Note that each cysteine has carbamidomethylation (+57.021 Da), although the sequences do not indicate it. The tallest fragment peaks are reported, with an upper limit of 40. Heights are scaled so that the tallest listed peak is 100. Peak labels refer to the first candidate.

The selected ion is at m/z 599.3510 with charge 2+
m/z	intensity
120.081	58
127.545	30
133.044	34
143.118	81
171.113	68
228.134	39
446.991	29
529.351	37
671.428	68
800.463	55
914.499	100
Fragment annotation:
y4 529.351
y6 +AA 671.428
y7 +E 800.463
y8 +N 914.499
b2 +AV 171.113
a2 143.118
internal LN 228.134
Rank 1: AVLNEAAQILR
Probability: 0.99
Modifications: none
Molecular formula: C52H92N16O16
Protein's organism: Homo sapiens
Cleavage: one end was not made by the enzyme
Stretches of unproven order: A1-V2, Q8-R11

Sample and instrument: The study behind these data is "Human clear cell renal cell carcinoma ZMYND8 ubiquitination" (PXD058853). Organism of origin: Homo sapiens. Protein digestion was performed with trypsin. Recorded on LTQ Orbitrap Elite. These are deconvoluted peaks, so an ion of higher charge, the precursor included, can appear at its 1+ m/z.